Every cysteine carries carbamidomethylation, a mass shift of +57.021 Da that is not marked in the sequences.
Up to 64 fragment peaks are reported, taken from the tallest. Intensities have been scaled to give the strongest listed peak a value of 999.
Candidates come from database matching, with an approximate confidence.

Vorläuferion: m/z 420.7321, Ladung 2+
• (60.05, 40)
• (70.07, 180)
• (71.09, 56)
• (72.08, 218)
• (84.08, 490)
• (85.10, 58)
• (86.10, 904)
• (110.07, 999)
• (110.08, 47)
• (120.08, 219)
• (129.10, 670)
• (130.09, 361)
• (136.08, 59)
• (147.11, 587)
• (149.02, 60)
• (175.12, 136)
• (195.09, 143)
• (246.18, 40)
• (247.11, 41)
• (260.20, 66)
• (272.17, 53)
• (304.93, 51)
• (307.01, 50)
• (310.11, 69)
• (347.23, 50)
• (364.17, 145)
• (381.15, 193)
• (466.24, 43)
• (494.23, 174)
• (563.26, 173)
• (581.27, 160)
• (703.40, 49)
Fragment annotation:
* 147.11 = y1
* 260.20 = y2
* 347.23 = y3
* 703.40 = y7
* 195.09 = b2
* 310.11 = b3
* 381.15 = b4
* 494.23 = b5
* 581.27 = b6
* 129.10 = y1-H2O
* 130.09 = y1-NH3
* 563.26 = b6-H2O
* 466.24 = a5
* 60.05 = immonium S
* 84.08 = immonium K-NH3
* 86.10 = immonium L/I
* 110.07 = immonium H
ID: HGDAISLK (prob. 99%)
Modifications: none | Precursor error: -0.6 ppm | Intensity explained: 79% | Bond coverage: 7 of 7 | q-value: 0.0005 | Neutral mass: 839.450 Da | Stretches of unproven order: none

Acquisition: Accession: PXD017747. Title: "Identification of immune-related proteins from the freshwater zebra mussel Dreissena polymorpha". Species: Dreissena polymorpha. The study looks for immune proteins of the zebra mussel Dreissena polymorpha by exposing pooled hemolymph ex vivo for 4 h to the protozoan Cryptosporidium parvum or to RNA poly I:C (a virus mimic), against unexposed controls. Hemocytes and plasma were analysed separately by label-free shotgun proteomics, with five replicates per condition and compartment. For digestion, trypsin was used. The experiment used Q Exactive HF as its mass spectrometer.